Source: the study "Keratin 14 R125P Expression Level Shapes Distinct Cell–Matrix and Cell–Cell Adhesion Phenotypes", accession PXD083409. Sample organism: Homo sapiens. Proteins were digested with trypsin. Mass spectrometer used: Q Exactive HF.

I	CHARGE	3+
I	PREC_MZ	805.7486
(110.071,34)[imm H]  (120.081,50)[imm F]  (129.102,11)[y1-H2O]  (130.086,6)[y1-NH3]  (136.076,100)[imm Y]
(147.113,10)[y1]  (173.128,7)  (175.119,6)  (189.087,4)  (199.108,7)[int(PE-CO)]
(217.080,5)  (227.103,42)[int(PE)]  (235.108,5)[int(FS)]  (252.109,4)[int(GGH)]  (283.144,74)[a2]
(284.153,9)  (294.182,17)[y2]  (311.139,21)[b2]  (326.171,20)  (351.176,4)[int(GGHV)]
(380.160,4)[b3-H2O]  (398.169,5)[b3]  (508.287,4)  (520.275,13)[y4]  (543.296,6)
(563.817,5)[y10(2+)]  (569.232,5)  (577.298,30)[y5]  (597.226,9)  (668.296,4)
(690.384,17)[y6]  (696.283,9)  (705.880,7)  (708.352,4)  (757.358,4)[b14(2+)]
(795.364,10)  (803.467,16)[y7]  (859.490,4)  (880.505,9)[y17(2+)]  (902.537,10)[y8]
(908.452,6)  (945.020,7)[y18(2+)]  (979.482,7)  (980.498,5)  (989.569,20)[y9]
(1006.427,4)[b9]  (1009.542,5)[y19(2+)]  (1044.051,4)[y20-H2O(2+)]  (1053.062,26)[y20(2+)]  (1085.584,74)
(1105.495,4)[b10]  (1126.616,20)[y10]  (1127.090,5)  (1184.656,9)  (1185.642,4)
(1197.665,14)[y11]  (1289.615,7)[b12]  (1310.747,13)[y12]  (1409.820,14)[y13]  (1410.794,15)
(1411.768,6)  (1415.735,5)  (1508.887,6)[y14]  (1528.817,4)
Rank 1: YFSEEGGHVVLAHSVLLGPEFK
Estimated confidence: 99%
Runners-up: -
Monoisotopic mass: 2414.2270 Da; Mass error: -1.3 ppm; Matched intensity: 72%; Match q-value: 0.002; Protein: Laminin subunit alpha-3 (LAMA3, Q16787); Position in protein: 3160-3181; Species: Homo sapiens; Observed mass: 2414.224 Da; Specificity: one end was not made by the enzyme; Order not fixed by the main ion series: Y1-F2, G6-H8, P19-E20